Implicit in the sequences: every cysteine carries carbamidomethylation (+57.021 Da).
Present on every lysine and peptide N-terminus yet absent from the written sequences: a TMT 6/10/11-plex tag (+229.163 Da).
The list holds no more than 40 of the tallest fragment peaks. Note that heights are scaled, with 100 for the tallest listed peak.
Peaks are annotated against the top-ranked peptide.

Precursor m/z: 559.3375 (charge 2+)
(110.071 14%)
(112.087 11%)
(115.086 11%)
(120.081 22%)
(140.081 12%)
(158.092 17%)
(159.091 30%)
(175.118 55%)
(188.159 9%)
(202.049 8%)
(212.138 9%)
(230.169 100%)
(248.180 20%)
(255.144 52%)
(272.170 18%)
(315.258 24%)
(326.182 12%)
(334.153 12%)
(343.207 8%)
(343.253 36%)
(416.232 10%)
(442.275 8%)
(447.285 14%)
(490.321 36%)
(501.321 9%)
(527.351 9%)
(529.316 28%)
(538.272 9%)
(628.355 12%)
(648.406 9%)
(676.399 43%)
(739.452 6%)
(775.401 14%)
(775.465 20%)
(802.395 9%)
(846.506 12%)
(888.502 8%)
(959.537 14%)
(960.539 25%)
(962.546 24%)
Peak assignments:
* 175.118 = y1
* 272.170 = y2
* 343.207 = y3
* 442.275 = y4
* 628.355 = y5
* 343.253 = b1
* 490.321 = b2
* 676.399 = b3
* 775.465 = b4
* 846.506 = b5
* 158.092 = y1-NH3
* 255.144 = y2-NH3
* 326.182 = y3-NH3
* 315.258 = a1
* 648.406 = a3
* 334.153 = int. FW
* 112.087 = imm R-NH3
* 120.081 = imm F
* 159.091 = imm W
* 230.169 = tag ion
Ranking:
1. LFWVAPR (prob. 99%)
Modified residues: only the fixed ones | Molecular formula: C53[13C]4H85N12[15N]O10 | Monoisotopic mass: 1116.6647 Da | Intensity explained: 67% | Protein match: Mitotic checkpoint serine/threonine-protein kinase BUB1 beta (Bub1b, Q9Z1S0) | Location: 769-775 | Organism: Mus musculus | Measured neutral mass: 1116.660 Da

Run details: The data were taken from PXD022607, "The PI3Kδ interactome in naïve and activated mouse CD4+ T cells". The material is from Mus musculus. Sample details: material: CD4+ T cell blasts; extract: streptavidin affinity purification; mixed: p110δ-AviTag vs control pull-down, unstimulated vs TCR-stimulated. Protein cleavage by trypsin. Peptides were fragmented with HCD and the spectra were recorded on Q Exactive Plus.